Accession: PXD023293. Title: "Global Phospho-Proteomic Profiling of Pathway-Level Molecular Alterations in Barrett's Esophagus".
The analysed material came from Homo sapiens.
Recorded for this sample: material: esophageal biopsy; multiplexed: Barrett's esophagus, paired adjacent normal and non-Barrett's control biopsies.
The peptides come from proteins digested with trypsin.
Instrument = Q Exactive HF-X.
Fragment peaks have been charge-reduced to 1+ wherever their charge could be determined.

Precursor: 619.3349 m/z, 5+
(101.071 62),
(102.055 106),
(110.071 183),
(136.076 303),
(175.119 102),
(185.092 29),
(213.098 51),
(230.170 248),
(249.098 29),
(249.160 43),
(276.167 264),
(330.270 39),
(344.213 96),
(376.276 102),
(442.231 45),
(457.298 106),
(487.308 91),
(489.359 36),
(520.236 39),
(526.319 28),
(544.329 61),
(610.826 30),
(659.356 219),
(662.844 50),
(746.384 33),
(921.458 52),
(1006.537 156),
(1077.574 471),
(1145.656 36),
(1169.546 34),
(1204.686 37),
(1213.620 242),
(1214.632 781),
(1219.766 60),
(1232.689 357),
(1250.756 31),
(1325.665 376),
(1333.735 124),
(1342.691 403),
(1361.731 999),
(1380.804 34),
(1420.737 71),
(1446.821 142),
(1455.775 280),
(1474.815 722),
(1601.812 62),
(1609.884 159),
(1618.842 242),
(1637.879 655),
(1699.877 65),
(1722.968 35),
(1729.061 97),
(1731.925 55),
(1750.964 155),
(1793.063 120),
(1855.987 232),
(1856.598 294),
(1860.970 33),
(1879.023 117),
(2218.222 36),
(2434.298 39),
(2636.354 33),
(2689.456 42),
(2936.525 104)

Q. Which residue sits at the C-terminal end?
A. Arginine [R].

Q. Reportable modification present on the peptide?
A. Yes, it carries a TMT 6/10/11-plex tag on the N-terminus, a TMT 6/10/11-plex tag on K7 and a TMT 6/10/11-plex tag on K15.

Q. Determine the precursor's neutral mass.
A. From (m/z − 1.00728) × 5 we get 3091.638 Da.

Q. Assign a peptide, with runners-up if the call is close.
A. (tmt)-NLSDSEK(tmt)ELYIQHAK(tmt)EDETR
P(correct): 0.99
Other candidates: nothing close

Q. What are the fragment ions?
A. 175.119 = y1 | 276.167 = y2 | 520.236 = y4 | 1006.537 = y6 | 1077.574 = y7 | 1214.632 = y8 | 1342.691 = y9 | 1455.775 = y10 | 1618.842 = y11 | 1731.925 = y12 | 1860.970 = y13 | 2218.222 = y14 | 2434.298 = y16 | 2636.354 = y18 | 344.213 = b1 | 457.298 = b2 | 544.329 = b3 | 659.356 = b4 | 746.384 = b5 | 1232.689 = b7 | 1361.731 = b8 | 1474.815 = b9 | 1637.879 = b10 | 1750.964 = b11 | 1879.023 = b12 | 1325.665 = y9-17 | 662.844 = y9-18^2+ | 1601.812 = y11-17 | 526.319 = b3-18 | 1204.686 = a7 | 1333.735 = a8 | 1446.821 = a9 | 1609.884 = a10 | 1722.968 = a11 | 487.308 = EK(tmt) internal | 101.071 = Imm-Q | 102.055 = Imm-E | 110.071 = Imm-H | 136.076 = Imm-Y | 230.170 = whole tag

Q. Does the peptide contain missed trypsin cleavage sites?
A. Count: 2. Location: after K7 and K15.

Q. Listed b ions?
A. b1, b2, b3, b4, b5, b7, b8, b9, b10, b11 and b12.

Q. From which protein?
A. Transcription factor A, mitochondrial (TFAM, Q00059), residues 191 to 210.

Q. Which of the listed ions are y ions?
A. y1, y2, y4, y6, y7, y8, y9, y10, y11, y12, y13, y14, y16 and y18.